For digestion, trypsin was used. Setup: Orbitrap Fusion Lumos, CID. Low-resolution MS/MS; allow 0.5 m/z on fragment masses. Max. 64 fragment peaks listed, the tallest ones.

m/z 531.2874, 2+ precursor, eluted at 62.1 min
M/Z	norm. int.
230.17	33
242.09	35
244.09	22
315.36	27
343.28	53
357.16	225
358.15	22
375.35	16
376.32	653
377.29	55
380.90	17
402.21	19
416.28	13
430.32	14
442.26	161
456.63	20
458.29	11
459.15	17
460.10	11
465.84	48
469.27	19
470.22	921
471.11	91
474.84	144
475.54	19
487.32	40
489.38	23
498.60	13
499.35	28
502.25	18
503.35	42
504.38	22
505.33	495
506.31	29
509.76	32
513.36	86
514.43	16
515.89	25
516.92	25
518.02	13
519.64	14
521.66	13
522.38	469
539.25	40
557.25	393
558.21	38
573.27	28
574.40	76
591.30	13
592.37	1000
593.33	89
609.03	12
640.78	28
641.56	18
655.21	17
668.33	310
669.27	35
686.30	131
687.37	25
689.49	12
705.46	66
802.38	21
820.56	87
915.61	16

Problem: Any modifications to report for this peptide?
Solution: Yes, modified as follows: acetylation on the N-terminus and a TMT 6/10/11-plex tag on K7.

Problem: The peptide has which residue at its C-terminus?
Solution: Lysine, i.e. K.

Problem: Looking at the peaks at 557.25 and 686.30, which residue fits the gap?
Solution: Subtraction gives 129.05, which matches the residue mass of glutamate (E) (129.04).

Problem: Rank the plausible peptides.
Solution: (+42.01)-AQDLSEK(+229.16), probability 0.99

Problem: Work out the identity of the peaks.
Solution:
y(3)	592.37
b(4)	470.22
y(1)	376.32
y(2)	505.33
prec-H2O 2+	522.38
b(5)	557.25
b(6)-H2O	668.33
b(3)	357.16
a(4)	442.26
y(6) 2+	474.84
b(6)	686.30
b(4) M+1	471.11
y(3) M+1	593.33
y(5)	820.56
y(3)-H2O	574.40
y(4)	705.46
y(1) M+1	377.29
y(2)-H2O	487.32
b(5)-H2O	539.25
b(5) M+1	558.21
b(2)	242.09
y(2) M+1	506.31
b(3) M+1	358.15
y(5)-H2O	802.38

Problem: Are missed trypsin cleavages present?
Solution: None.

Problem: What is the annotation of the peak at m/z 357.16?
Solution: The peak at m/z 357.16 is the ion b(3), which here means the first 3 residues (AQD), charge 1+.

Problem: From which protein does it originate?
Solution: Guanine nucleotide-binding protein G(I)/G(S)/G(O) subunit gamma-T2 (Gngt2, Q61017), residues 2 to 8.